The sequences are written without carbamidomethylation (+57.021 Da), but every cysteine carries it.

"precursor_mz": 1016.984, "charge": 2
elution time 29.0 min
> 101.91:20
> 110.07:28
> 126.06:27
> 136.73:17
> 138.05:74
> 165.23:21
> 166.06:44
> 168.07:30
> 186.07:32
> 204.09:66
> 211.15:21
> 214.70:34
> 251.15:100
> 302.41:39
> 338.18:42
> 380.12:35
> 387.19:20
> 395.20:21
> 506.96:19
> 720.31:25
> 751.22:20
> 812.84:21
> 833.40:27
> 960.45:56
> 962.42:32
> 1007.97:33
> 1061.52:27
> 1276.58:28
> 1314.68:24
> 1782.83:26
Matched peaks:
y6: 720.31
y7: 833.40
y9: 1061.52
y11: 1276.58
y16: 1782.83
y17^2: 960.45
b2: 251.15
b3: 338.18
b4: 395.20
y3-NH3: 387.19
precursor-H2O^2: 1007.97
imm(H): 110.07
Plausible peptides: {"IHSGSFQSQVELSNDQEK": "highly likely"}
Modified residues: none; Calculated monoisotopic mass: 2031.9498 Da; Explained intensity: 43%; Bonds covered: 8 of 17; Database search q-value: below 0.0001; Precursor neutral mass: 2031.953 Da; Stretches of unproven order: S5-Q7, S8-Q9, V10-E11, S13-K18

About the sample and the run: The sample material stems from Homo sapiens. Sample details: material: synovial fluid; clinical group: knee osteoarthritis. The digestion used trypsin. Instrument: Q Exactive HF-X, HCD.